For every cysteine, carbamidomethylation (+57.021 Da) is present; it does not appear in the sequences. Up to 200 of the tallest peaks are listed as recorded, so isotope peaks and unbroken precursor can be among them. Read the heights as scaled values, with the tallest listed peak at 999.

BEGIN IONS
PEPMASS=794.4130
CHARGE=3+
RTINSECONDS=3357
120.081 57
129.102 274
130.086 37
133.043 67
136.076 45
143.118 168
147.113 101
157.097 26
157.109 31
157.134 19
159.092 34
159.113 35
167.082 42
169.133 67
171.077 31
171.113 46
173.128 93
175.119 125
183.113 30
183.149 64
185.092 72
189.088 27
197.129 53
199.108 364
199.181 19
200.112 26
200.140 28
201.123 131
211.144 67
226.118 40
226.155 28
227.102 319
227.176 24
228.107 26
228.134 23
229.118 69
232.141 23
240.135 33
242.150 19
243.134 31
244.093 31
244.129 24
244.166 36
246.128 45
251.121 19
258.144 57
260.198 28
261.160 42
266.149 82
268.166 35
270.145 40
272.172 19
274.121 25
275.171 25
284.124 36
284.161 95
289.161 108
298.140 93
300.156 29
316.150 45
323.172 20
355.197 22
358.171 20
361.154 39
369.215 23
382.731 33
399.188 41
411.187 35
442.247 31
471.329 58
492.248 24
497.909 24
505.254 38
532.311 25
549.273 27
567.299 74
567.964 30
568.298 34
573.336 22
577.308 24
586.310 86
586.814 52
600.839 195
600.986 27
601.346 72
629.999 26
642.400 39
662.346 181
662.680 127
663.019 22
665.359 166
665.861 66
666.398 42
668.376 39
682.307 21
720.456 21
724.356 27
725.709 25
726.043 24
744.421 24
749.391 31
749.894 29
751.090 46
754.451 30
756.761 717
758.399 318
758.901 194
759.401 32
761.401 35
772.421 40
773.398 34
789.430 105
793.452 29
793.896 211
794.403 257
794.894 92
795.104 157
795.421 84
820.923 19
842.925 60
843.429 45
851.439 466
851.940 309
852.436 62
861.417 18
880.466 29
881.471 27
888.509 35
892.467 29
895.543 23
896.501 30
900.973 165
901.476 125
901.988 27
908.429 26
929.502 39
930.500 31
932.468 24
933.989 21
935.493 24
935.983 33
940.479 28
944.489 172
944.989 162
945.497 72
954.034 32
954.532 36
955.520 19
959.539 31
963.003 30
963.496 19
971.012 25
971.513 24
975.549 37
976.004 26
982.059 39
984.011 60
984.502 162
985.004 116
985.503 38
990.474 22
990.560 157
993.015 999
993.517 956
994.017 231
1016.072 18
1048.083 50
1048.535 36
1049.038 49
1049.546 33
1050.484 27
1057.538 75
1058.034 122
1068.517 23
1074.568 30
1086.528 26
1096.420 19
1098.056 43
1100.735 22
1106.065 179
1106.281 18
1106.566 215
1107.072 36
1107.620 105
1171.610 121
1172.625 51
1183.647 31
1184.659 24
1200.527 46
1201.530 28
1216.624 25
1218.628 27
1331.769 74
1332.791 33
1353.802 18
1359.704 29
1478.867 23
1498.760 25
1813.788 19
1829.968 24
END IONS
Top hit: GLPEPSVWWEHAGVRLPTHGR, firm, 99%
Modified residues: none; Elemental formula: C109H161N33O28; Calculated mass: 2380.2189 Da; Error: -0.7 ppm; Explained intensity: 50%; Protein: Inactive tyrosine-protein kinase 7 (PTK7, Q13308); Species: Homo sapiens; Neutral mass: 2380.217 Da
Marked peaks: internal GV-CO at 129.10, a2 at 143.12, internal GV at 157.10, y1-H2O at 157.11, imm. W at 159.09, internal PS-H2O at 167.08, b2 at 171.11, y1 at 175.12, internal LP-CO at 183.15, internal PS at 185.09, internal PT at 199.11, internal PT+i at 200.11, internal LP at 211.14, internal PE at 227.10, internal PE+i at 228.11, internal AGV at 228.13, y2 at 232.14, internal PSV-H2O at 266.15, b3 at 268.17, internal PSV at 284.16, internal PEPS at 411.19, y10²⁺ at 532.31, y5 at 567.30, y5+i at 568.30, y11²⁺ at 600.84, b7-H2O at 662.35, y12²⁺ at 665.36, y12²⁺+i at 665.86, y13-H2O²⁺ at 749.39, y13-H2O²⁺+i at 749.89, y13²⁺ at 758.40, y13²⁺+i at 758.90, y13²⁺+2i at 759.40, y15-NH3²⁺ at 892.47, y15²⁺ at 900.97, y15²⁺+i at 901.48, y16-H2O²⁺ at 935.49, y16-NH3²⁺ at 935.98, y16²⁺ at 944.49, y16²⁺+i at 944.99, y16²⁺+2i at 945.50, y9-NH3 at 975.55, y17-H2O²⁺ at 984.01, y17-NH3²⁺ at 984.50, y17-NH3²⁺+i at 985.00, y17-NH3²⁺+2i at 985.50, y17²⁺ at 993.02, y17²⁺+i at 993.52, y17²⁺+2i at 994.02, y18-H2O²⁺ at 1048.54, y18-H2O²⁺+i at 1049.04, y18-H2O²⁺+2i at 1049.55, y18²⁺ at 1057.54, y18²⁺+i at 1058.03, y19²⁺ at 1106.07, y19²⁺+i at 1106.57, y19²⁺+2i at 1107.07, y11-NH3 at 1183.65, y11-NH3+i at 1184.66, y13-NH3 at 1498.76

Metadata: The sample under study is from Homo sapiens. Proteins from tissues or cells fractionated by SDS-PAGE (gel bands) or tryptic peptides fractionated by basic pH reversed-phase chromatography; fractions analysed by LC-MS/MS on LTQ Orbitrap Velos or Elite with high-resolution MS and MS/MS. The sample: clinical group: histologically normal; time: fetal; material: ovary; extract: basic reversed-phase peptide fractionation; method: basic reversed-phase fractionation, LTQ Orbitrap Elite; fraction: 02. Cleaved with trypsin. The spectra were recorded with HCD fragmentation.